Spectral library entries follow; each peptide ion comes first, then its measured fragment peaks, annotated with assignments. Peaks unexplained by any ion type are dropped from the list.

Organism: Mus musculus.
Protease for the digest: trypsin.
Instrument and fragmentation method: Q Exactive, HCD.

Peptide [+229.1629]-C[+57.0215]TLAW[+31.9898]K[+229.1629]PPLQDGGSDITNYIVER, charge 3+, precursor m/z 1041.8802
1874.931;79 y17 iso1
1873.927;59 y17
1439.691;59 y13 iso1
1438.682;46 y13
1323.656;240 y12
1250.697;56 b6
1059.039;90 b15++
1007.554;221 y8
1001.525;31 b14++
937.973;92 y17++ iso1
937.469;60 y17++
900.990;161 b11++
893.442;113 b5
865.444;46 a5
843.978;80 b10++ iso1
843.480;69 b10++
779.448;55 b9++
679.375;35 y5
675.371;183 b4
674.381;68 b7++
647.374;44 a4
625.853;423 b6++
604.333;227 b3
576.338;107 a3
551.284;89 int(PPLQD)
516.315;39 y4
491.249;177 b2
473.239;37 b2-H2O
463.255;99 a2
436.257;35 int(PPLQ)
403.231;57 y3
390.202;272 b1
362.206;213 a1
308.198;32 int(PPL)
304.162;37 y2
287.136;31 y2-NH3
230.171;1000 whole tag
175.119;322 y1
158.093;32 y1-NH3
136.076;71 imm. Y
Assignment confidence: 90%